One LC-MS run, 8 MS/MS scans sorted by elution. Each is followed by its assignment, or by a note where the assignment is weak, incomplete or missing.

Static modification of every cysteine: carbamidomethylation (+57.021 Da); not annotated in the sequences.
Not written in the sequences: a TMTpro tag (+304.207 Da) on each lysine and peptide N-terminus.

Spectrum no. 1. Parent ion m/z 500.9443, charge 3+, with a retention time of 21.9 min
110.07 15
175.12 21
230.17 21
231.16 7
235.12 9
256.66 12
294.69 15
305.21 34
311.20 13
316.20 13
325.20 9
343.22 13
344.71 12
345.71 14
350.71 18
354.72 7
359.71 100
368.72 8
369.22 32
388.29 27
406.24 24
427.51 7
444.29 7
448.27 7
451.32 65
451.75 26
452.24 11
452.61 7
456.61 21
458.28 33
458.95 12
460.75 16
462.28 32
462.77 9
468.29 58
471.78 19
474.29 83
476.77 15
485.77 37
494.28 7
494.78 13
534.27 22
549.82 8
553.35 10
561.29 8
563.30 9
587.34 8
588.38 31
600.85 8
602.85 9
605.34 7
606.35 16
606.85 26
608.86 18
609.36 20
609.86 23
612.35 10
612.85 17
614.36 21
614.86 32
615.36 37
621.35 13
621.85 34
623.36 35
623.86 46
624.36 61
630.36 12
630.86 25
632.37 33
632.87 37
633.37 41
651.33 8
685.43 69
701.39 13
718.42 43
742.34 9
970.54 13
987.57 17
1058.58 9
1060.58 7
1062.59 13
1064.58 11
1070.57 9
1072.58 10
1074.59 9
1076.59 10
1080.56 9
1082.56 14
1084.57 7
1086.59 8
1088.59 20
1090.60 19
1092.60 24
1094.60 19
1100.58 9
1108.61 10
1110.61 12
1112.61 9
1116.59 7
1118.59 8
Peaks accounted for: 451.32 [y1 +K]; 588.38 [y2 +H]; 294.69 [y2 2+]; 685.43 [y3 +P]; 343.22 [y3 2+]; 231.16 [b1 2+ +R]; 325.20 [b3 2+ +TS]; 632.37 [b3-NH3]; 316.20 [b3-H2O 2+]; 718.42 [b4-H3PO4]; 359.71 [b4-H3PO4 2+]; 476.77 [b6-H3PO4 2+]; 468.29 [prec-H3PO4 3+]; 110.07 [imm. H]; 305.21 [cleaved tag]
Suggested sequence: RTSS(ph)PHK [0.80]; RTS(ph)SPHK [0.10]
These differ only in where the modification sits.

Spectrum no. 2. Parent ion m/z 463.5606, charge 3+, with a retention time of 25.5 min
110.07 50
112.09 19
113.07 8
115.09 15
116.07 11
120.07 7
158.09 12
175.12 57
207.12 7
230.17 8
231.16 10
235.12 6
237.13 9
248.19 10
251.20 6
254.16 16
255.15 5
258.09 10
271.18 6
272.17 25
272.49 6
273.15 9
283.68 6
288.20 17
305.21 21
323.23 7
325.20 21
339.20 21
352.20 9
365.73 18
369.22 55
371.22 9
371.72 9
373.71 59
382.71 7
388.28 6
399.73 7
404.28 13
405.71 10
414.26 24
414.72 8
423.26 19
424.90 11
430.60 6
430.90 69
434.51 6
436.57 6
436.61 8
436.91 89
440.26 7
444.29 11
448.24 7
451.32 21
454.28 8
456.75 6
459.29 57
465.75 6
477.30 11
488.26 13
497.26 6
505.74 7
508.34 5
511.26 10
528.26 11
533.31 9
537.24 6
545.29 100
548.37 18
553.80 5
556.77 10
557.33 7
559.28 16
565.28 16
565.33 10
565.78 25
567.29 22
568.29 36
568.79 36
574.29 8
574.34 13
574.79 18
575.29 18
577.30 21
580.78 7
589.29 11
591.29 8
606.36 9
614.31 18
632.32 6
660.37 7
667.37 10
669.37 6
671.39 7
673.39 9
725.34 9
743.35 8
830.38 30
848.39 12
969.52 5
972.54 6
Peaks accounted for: 175.12 [y1 +R]; 288.20 [y2 +L]; 448.24 [y3 +C]; 545.29 [y4 +P]; 273.15 [y4 2+]; 231.16 [b1 2+ +R]; 339.20 [b3 2+ +SE]; 158.09 [y1-NH3]; 271.18 [y2-NH3]; 528.26 [y4-NH3]; 614.31 [y5-H3PO4]; 743.35 [y6-H3PO4]; 830.38 [y7-H3PO4]; 660.37 [b3-NH3]; 373.71 [b4-H3PO4 2+]; 430.90 [prec-H3PO4 3+]; 112.09 [imm. R-NH3]; 305.21 [cleaved tag]
Suggested sequence: RSES(ph)PCLR [0.99]
Chemical formula: C47[13C]7H95N16[15N]2O20PS
Bond coverage: 6 of 7

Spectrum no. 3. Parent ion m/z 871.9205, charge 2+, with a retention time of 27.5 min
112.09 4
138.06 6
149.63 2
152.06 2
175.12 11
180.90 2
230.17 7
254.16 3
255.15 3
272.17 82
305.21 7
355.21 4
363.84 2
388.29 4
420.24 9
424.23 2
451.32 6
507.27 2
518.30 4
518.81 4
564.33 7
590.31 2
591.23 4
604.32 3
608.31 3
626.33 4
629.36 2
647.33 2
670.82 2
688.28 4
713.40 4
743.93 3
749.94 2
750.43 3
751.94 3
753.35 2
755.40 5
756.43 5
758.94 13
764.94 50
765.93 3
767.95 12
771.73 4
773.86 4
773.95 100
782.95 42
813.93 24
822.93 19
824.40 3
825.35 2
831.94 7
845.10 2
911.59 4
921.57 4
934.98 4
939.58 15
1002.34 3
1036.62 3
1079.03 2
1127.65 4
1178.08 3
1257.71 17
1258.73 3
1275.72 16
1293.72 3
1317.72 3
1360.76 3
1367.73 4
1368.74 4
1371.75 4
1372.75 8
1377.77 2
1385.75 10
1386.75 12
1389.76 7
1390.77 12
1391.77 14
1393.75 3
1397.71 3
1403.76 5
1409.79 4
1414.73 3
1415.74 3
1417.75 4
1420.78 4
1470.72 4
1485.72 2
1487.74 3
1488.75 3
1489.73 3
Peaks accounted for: 175.12 [y1 +R]; 272.17 [y2 +P]; 420.24 [b1 +D]; 507.27 [b2 +S]; 939.58 [b3 +K]; 1036.62 [b4 +P]; 254.16 [y2-H2O]; 255.15 [y2-NH3]; 355.21 [y3-H3PO4]; 921.57 [b3-H2O]; 911.59 [a3]; 822.93 [prec-H3PO4 2+]; 112.09 [imm. R-NH3]; 305.21 [cleaved tag]
Suggested sequence: DSKPSS(ph)T(ph)PR [0.55]; DSKPS(ph)ST(ph)PR [0.40]
These differ only in where the modification sits.

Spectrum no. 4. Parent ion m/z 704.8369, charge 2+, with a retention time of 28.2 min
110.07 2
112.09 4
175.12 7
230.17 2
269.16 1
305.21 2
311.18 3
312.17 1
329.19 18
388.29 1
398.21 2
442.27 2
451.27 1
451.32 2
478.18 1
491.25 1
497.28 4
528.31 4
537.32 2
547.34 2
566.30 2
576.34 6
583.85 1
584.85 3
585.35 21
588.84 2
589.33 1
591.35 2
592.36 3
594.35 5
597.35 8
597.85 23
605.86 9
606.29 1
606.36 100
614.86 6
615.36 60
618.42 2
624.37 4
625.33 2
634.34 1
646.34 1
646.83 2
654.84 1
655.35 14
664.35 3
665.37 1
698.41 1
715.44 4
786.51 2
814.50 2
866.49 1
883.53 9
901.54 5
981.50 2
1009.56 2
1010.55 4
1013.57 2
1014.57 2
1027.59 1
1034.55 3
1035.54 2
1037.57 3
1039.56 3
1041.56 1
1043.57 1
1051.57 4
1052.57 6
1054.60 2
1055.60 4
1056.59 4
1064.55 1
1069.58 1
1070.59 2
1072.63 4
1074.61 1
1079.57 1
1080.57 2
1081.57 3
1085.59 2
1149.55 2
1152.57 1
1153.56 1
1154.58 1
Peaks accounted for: 175.12 [y1 +R]; 329.19 [y3 +PG]; 311.18 [y3-H2O]; 312.17 [y3-NH3]; 398.21 [y4-H3PO4]; 478.18 [y4-H2O]; 497.28 [y5-H3PO4]; 1079.57 [b7-H3PO4]; 112.09 [imm. R-NH3]; 305.21 [cleaved tag]
Suggested sequence: S(ph)RVSVS(ph)PGR [0.75]; SRVS(ph)VS(ph)PGR [0.15]
These differ only in where the modification sits.

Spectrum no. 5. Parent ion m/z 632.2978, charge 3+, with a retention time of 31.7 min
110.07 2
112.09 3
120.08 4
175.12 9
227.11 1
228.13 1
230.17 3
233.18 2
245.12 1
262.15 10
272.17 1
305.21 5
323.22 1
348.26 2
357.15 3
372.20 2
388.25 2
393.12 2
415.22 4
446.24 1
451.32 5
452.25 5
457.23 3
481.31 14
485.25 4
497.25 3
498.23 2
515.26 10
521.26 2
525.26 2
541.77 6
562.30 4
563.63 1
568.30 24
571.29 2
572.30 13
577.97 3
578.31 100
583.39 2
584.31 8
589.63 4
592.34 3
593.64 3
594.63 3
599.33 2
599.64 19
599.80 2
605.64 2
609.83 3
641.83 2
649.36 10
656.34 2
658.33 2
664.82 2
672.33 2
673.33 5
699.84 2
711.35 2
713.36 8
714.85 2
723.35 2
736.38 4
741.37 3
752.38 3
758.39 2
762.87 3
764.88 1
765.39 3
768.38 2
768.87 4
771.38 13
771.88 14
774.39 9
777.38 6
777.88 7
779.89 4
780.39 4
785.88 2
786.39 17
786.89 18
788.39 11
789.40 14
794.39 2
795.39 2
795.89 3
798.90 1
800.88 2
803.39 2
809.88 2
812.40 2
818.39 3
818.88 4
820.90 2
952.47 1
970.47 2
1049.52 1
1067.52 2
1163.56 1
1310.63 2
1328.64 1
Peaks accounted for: 175.12 [y1 +R]; 262.15 [y2 +S]; 452.25 [b1 +M(ox)]; 656.34 [b3 +FG]; 713.36 [b4 +G]; 641.83 [b10 2+]; 245.12 [y2-NH3]; 515.26 [y5-H3PO4]; 758.39 [y7-H3PO4]; 415.22 [y8-H3PO4 2+]; 571.29 [y12-H3PO4 2+]; 599.80 [y13-H3PO4 2+]; 673.33 [y14-H3PO4 2+]; 592.34 [b3-CH4SO]; 649.36 [b4-CH4SO]; 768.38 [b13-H3PO4 2+]; 599.64 [prec-H3PO4 3+]; 112.09 [imm. R-NH3]; 120.08 [imm. F]; 305.21 [cleaved tag]
Suggested sequence: M(ox)FGGPGTASRPSS(ph)SR [0.70]; M(ox)FGGPGTASRPS(ph)SSR [0.25]
These differ only in where the modification sits.

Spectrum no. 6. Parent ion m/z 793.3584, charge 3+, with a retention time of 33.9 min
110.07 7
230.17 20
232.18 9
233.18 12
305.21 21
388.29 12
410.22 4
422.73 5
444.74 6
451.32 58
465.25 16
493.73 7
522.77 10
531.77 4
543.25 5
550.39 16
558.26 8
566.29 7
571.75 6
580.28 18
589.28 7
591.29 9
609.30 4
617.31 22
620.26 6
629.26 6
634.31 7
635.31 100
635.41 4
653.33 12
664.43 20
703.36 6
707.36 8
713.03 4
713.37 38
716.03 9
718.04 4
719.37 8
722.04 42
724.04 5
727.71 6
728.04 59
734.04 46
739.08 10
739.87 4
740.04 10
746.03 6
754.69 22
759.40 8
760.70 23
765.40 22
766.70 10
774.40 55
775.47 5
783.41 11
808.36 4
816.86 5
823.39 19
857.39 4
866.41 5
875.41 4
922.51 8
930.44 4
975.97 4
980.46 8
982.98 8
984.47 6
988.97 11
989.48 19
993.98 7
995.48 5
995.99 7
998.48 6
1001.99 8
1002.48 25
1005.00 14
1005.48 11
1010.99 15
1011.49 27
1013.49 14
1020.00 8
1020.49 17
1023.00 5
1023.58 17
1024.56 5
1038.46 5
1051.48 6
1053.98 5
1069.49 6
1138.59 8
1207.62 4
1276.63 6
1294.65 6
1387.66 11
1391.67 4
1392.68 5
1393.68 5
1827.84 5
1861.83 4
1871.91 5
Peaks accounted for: 451.32 [y1 +K]; 550.39 [y2 +V]; 664.43 [y3 +N]; 922.51 [y5 +EE]; 1138.59 [y7 +DT]; 823.39 [y11 2+]; 465.25 [b1 +C]; 566.29 [b2 +T]; 493.73 [b5 2+ +S(ph)PR]; 775.47 [y4-H2O]; 1207.62 [y8-H3PO4]; 1294.65 [y9-H3PO4]; 774.40 [y11-H3PO4 2+]; 635.31 [b3-H3PO4]; 444.74 [b5-H3PO4 2+]; 571.75 [b7-H3PO4 2+]; 629.26 [b8-H3PO4 2+]; 760.70 [prec-H3PO4 3+]; 305.21 [cleaved tag]
Suggested sequence: CTS(ph)PRSS(ph)DTEENVK [0.75]; CTS(ph)PRS(ph)SDTEENVK [0.20]
These differ only in where the modification sits.

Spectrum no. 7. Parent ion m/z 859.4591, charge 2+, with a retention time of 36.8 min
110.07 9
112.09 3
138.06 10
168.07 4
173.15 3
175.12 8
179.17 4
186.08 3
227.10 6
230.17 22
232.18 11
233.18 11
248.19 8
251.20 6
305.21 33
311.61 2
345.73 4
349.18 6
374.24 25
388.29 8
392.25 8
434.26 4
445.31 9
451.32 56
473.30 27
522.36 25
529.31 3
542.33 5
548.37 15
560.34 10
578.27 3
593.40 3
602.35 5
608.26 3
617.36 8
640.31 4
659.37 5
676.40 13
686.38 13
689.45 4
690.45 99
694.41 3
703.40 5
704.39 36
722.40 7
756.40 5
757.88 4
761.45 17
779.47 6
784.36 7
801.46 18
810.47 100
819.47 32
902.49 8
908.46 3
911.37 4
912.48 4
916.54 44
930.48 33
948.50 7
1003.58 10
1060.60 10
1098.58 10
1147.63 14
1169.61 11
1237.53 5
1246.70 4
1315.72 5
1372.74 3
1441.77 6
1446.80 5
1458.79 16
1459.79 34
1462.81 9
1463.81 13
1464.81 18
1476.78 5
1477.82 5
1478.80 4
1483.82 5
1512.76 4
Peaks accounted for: 451.32 [y1 +K]; 522.36 [y2 +A]; 593.40 [y3 +A]; 690.45 [y4 +P]; 916.54 [y6 +PE]; 1003.58 [y7 +S]; 1060.60 [y8 +G]; 1147.63 [y9 +S]; 1246.70 [y10 +V]; 473.30 [b2-H3PO4]; 560.34 [b3-H3PO4]; 640.31 [b3-H2O]; 617.36 [b4-H3PO4]; 704.39 [b5-H3PO4]; 784.36 [b5-H2O]; 930.48 [b7-H3PO4]; 1098.58 [b9-H3PO4]; 1169.61 [b10-H3PO4]; 810.47 [prec-H3PO4 2+]; 227.10 [internal-PE]; 305.21 [cleaved tag]
Suggested sequence: S(ph)VSGSPEPAAK [0.99]
Chemical formula: C59[13C]14H123N14[15N]4O26P
Bond coverage: 9 of 10
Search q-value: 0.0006

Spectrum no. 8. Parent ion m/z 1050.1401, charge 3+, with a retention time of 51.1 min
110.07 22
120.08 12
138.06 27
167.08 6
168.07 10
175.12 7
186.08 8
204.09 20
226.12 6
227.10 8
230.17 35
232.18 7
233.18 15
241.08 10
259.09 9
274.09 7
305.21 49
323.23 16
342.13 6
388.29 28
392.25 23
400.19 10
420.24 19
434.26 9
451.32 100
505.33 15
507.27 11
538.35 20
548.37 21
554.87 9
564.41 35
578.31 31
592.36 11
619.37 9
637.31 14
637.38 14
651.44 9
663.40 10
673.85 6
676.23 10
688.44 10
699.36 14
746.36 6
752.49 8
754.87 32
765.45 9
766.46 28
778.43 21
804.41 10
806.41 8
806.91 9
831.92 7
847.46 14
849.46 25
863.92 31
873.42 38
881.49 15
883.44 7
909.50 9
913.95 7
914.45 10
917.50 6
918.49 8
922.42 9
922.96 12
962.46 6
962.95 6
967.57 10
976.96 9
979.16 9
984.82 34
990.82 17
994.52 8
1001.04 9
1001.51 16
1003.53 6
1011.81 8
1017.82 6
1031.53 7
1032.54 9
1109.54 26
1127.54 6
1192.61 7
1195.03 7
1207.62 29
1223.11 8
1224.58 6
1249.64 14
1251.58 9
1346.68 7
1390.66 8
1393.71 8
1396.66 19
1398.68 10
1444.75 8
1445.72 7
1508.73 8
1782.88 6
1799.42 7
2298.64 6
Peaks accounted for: 451.32 [y1 +K]; 564.41 [y2 +I]; 766.46 [y4 +SD]; 881.49 [y5 +D]; 1207.62 [y8 +PND]; 392.25 [b1 +S]; 505.33 [b2 +I]; 592.36 [b3 +S]; 663.40 [b4 +A]; 778.43 [b5 +D]; 962.95 [y14-NH3 2+]; 847.46 [b6-H3PO4]; 994.52 [b7-H3PO4]; 1109.54 [b8-H3PO4]; 1393.71 [b10-H3PO4]; 1508.73 [b11-H3PO4]; 754.87 [b11-H3PO4 2+]; 922.42 [b14-H3PO4 2+]; 400.19 [internal-DQR]; 120.08 [imm. F]; 305.21 [cleaved tag]
Suggested sequence: SISADS(ph)FDQRDPGT(ph)PNDDSDIK [0.99]
Chemical formula: C113[13C]14H202N30[15N]4O54P2
Bond coverage: 10 of 21
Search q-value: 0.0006

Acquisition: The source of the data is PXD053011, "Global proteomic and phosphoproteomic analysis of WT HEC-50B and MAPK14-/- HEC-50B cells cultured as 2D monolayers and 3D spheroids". Origin (species): Homo sapiens. Sample conditions: strain: HEC-50B; material: cells; time: 12 days culture; extract: phosphopeptides (Fe-NTA enrichment); mixed conditions: wild type and MAPK14 knockout, 2D monolayer and 3D spheroid; fraction: 4. Protein digestion was performed with trypsin. The fragmentation method was HCD, and the measurements were made on Orbitrap Exploris 480.